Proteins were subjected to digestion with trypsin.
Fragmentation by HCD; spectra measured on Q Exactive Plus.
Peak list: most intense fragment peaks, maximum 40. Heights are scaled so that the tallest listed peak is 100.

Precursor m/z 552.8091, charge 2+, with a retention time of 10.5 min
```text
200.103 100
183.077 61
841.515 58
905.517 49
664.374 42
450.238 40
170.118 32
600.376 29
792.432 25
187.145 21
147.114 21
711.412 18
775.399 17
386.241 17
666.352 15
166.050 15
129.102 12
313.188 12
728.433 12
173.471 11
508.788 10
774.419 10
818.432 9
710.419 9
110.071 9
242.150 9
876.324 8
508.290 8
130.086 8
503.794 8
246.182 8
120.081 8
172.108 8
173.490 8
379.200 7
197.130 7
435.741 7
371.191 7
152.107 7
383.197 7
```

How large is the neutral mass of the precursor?
1103.604 Da, obtained as 2 × (m/z − 1.00728).

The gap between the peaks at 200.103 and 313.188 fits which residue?
Spacing 113.085 -> leucine or isoleucine (L/I), residue mass 113.084.

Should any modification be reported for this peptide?
Yes, namely hydroxyisobutyrylation on K5 and oxidation on M7.

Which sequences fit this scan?
AQLQK[+86.0368]GM[+15.9949]VK
Probability: 90%

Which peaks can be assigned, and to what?
200.103: b2
183.077: b2-NH3
841.515: y7-CH4SO
905.517: y7
664.374: y5
450.238: y4
600.376: y5-CH4SO
792.432: y6
147.114: y1
775.399: y6-NH3
386.241: y4-CH4SO
129.102: y1-H2O
313.188: b3
728.433: y6-CH4SO
242.150: QL internal
130.086: y1-NH3
246.182: y2
172.108: a2

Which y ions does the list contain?
y1, y2, y4, y5, y6 and y7.